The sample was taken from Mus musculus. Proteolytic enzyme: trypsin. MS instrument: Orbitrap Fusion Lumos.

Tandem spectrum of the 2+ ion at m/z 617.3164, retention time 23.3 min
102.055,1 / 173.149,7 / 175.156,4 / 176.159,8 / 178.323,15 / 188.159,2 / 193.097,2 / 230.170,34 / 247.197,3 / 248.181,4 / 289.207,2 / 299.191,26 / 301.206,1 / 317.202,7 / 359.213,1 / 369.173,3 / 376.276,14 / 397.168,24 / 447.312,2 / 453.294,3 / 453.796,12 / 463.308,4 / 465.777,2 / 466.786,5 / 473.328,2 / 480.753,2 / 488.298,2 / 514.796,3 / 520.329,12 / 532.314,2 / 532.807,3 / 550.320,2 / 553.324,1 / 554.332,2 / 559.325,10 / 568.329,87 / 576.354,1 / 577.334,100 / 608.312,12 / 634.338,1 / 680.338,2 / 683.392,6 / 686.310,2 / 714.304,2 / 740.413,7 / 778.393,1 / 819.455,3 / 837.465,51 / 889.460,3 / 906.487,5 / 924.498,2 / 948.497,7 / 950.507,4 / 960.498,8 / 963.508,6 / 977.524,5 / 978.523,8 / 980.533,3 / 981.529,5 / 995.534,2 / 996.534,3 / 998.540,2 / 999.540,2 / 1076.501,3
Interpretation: (tmt)-S(ph)PGYGSK(tmt) - confident, 99%
Mods: a TMT 6/10/11-plex tag on the N-terminus, phosphorylation on S1 and a TMT 6/10/11-plex tag on K7
Chemical formula: C46[13C]8H87N10[15N]2O18P
Calculated monoisotopic mass: 1232.6208 Da
Precursor mass error: -2.1 ppm
Residues whose order the peaks leave open: none
Annotated peaks:
102.055,1 <unassigned> / 173.149,7 <unassigned> / 175.156,4 <unassigned> / 176.159,8 <unassigned> / 178.323,15 <unassigned> / 188.159,2 <unassigned> / 193.097,2 <unassigned> / 230.170,34 <tag ion> / 247.197,3 <unassigned> / 248.181,4 <unassigned> / 289.207,2 <unassigned> / 299.191,26 <unassigned> / 301.206,1 <unassigned> / 317.202,7 <unassigned> / 359.213,1 <unassigned> / 369.173,3 <a(1)> / 376.276,14 <y(1)> / 397.168,24 <b(1)> / 447.312,2 <unassigned> / 453.294,3 <unassigned> / 453.796,12 <unassigned> / 463.308,4 <y(2)> / 465.777,2 <unassigned> / 466.786,5 <unassigned> / 473.328,2 <unassigned> / 480.753,2 <unassigned> / 488.298,2 <unassigned> / 514.796,3 <unassigned> / 520.329,12 <y(3)> / 532.314,2 <unassigned> / 532.807,3 <unassigned> / 550.320,2 <unassigned> / 553.324,1 <unassigned> / 554.332,2 <unassigned> / 559.325,10 <unassigned> / 568.329,87 <precursor-H3PO4²⁺> / 576.354,1 <unassigned> / 577.334,100 <unassigned> / 608.312,12 <precursor-H2O²⁺> / 634.338,1 <unassigned> / 680.338,2 <unassigned> / 683.392,6 <y(4)> / 686.310,2 <a(4)> / 714.304,2 <b(4)> / 740.413,7 <y(5)> / 778.393,1 <unassigned> / 819.455,3 <y(6)-H2O> / 837.465,51 <y(6)> / 889.460,3 <unassigned> / 906.487,5 <unassigned> / 924.498,2 <unassigned> / 948.497,7 <unassigned> / 950.507,4 <unassigned> / 960.498,8 <unassigned> / 963.508,6 <unassigned> / 977.524,5 <unassigned> / 978.523,8 <unassigned> / 980.533,3 <unassigned> / 981.529,5 <unassigned> / 995.534,2 <unassigned> / 996.534,3 <unassigned> / 998.540,2 <unassigned> / 999.540,2 <unassigned> / 1076.501,3 <unassigned>